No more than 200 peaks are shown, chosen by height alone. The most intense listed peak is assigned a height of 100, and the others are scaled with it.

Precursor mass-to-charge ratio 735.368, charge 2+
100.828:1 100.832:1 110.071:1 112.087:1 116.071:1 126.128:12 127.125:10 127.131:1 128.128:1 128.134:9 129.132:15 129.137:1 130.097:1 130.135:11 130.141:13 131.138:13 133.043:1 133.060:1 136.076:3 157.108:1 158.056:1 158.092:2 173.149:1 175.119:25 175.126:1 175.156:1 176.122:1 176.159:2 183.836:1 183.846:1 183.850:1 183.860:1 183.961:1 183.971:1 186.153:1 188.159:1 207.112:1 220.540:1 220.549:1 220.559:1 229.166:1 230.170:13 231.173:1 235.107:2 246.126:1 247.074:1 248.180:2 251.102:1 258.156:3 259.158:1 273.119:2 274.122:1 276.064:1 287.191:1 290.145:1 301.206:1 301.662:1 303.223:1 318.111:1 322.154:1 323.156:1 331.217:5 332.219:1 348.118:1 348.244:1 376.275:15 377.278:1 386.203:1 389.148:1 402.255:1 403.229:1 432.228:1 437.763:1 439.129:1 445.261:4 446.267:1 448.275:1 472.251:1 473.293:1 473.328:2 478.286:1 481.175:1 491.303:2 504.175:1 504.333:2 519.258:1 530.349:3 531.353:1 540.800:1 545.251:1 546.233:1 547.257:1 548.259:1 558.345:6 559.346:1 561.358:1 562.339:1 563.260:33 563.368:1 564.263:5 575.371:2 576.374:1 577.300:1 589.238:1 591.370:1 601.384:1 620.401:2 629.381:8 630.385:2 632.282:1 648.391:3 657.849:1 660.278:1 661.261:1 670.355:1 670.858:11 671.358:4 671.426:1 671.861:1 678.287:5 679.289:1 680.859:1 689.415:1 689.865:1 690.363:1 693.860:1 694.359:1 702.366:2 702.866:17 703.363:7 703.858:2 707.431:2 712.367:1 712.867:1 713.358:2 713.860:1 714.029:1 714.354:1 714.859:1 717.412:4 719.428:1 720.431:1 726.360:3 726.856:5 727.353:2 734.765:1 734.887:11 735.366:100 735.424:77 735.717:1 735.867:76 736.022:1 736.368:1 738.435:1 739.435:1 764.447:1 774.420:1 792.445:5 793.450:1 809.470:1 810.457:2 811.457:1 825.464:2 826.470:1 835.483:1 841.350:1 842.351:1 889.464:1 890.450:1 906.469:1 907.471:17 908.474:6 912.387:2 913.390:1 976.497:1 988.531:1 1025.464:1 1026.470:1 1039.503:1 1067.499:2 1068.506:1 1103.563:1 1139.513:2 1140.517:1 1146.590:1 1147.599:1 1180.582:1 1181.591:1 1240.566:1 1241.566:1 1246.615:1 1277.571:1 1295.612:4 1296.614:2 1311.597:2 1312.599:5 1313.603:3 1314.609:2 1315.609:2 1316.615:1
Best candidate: (+229.16)-TNIAYN(+0.98)C(+57.02)LDR
Reliability: confident, 99%
Calculated mass: 1468.7183 Da
Explained intensity: 65%
Cleavages seen: 9 of 9
Protein match: Acetyl-coenzyme A synthetase (acs, A0ABX6NI47)
Organism: Oceanidesulfovibrio marinus
Assignments:
R-NH3 immonium: 112.087
reporter ion: 126.128
reporter ion: 127.125
reporter ion: 127.131
reporter ion: 128.128
reporter ion: 128.134
reporter ion: 129.132
reporter ion: 129.137
reporter ion: 130.135
reporter ion: 130.141
reporter ion: 131.138
C(cam) immonium: 133.043
Y immonium: 136.076
y1-H2O: 157.108
y1-NH3: 158.092
y1: 175.119
y1 13C: 176.122
int(AY-CO): 207.112
tag ion: 230.170
tag ion 13C: 231.173
int(AY): 235.107
int(C(+57.02)L-CO): 246.126
y2-NH3: 273.119
int(C(+57.02)L): 274.122
int(N(+0.98)C(+57.02)): 276.064
y2: 290.145
a1: 303.223
b1: 331.217
b1 13C: 332.219
y3-NH3: 386.203
int(N(+0.98)C(+57.02)L): 389.148
y3: 403.229
int(YN(+0.98)C(+57.02)): 439.129
b2: 445.261
b2 13C: 446.267
int(N(+0.98)C(+57.02)LD): 504.175
a3: 530.349
a3 13C: 531.353
y4-H2O: 545.251
y4-NH3: 546.233
b3: 558.345
b3 13C: 559.346
y4: 563.260
y4 13C: 564.263
a4: 601.384
b4: 629.381
b4 13C: 630.385
y5-H2O: 660.278
y5-NH3: 661.261
y5: 678.287
y5 13C: 679.289
prec-H2O^2: 726.360
prec-NH3^2: 726.856
prec-NH3^2 13C: 727.353
prec^2: 735.366
prec^2 13C: 735.867
prec^2 13C2: 736.368
a5: 764.447
b5: 792.445
b5 13C: 793.450
y6: 841.350
y6 13C: 842.351
b6-H2O: 889.464
b6-NH3: 890.450
b6: 907.471
b6 13C: 908.474
y7: 912.387
y7 13C: 913.390
y8: 1025.464
y8 13C: 1026.470
a7: 1039.503
b7: 1067.499
b7 13C: 1068.506
y9: 1139.513
y9 13C: 1140.517
b8: 1180.582
b8 13C: 1181.591
b9: 1295.612
b9 13C: 1296.614

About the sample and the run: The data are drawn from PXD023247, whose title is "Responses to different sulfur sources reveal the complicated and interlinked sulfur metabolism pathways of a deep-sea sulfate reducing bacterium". This sample is of Oceanidesulfovibrio marinus origin. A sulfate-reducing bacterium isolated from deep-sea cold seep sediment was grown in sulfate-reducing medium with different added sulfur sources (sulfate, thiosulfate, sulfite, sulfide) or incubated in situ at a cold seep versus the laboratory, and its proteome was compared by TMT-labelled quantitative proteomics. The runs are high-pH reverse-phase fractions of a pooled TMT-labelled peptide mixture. Conditions of this sample: run type: fraction series; strain: CS1; material: cells. Proteins were digested with trypsin. The peptide ions were fragmented by HCD; the mass spectrometer was Q Exactive Plus.